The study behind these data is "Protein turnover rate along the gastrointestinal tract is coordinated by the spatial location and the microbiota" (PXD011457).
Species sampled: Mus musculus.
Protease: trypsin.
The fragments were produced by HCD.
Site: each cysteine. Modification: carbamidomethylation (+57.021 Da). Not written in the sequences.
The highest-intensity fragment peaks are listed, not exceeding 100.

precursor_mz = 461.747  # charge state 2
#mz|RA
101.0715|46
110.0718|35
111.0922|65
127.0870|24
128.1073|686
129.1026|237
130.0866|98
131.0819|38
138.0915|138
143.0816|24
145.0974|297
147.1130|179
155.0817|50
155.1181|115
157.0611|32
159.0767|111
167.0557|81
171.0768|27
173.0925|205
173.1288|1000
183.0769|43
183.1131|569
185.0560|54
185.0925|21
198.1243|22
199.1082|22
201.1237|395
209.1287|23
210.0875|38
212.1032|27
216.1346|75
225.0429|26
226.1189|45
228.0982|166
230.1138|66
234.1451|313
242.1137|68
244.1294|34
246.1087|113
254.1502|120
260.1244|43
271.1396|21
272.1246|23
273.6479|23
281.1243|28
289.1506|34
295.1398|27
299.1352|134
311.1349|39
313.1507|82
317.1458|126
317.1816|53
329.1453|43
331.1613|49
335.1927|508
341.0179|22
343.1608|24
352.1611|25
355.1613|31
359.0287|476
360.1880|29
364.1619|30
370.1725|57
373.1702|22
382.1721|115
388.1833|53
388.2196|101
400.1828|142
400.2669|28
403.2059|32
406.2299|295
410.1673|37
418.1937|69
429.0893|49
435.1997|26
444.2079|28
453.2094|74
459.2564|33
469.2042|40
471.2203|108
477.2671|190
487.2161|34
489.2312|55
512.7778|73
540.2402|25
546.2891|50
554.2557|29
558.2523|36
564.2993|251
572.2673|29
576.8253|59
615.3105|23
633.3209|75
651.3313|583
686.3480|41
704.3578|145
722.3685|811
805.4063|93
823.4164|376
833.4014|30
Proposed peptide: VTASSAATSK
Posterior probability: 0.99
Calculated mass: 921.4767 Da; Explained intensity: 68%; Protein match: Calpastatin (Cast, P51125); Precursor neutral mass: 921.479 Da
Fragment matches: a2+ = 173.1288; y8+ = 722.3685; y7+ = 651.3313; b2-H2O+ = 183.1131; y3+ = 335.1927; b2+ = 201.1237; y9+ = 823.4164; y2+ = 234.1451; internal TA-CO = 145.0974; y4+ = 406.2299; y6+ = 564.2993; y1-H2O+ = 129.1026; internal TA = 173.0925; y5+ = 477.2671; y1+ = 147.1130; internal ASS-H2O = 228.0982; y8-H2O+ = 704.3578; internal ASSA = 317.1458; b3-H2O+ = 254.1502; internal ASS = 246.1087; internal AS = 159.0767; y4-H2O+ = 388.2196; y1-NH3+ = 130.0866; y9-H2O+ = 805.4063; y2-H2O+ = 216.1346; y7-H2O+ = 633.3209; internal TAS-H2O = 242.1137; internal SAA = 230.1138; y3-H2O+ = 317.1816; internal TA-H2O = 155.0817; y6-H2O+ = 546.2891; internal SAAT = 331.1613; internal AAT-H2O = 226.1189; internal TAS = 260.1244; internal AS-CO = 131.0819; internal AAT = 244.1294; y5-H2O+ = 459.2564; y9-H2O++ = 403.2059; internal SAA-H2O = 212.1032; internal AA = 143.0816; y6-H2O++ = 273.6479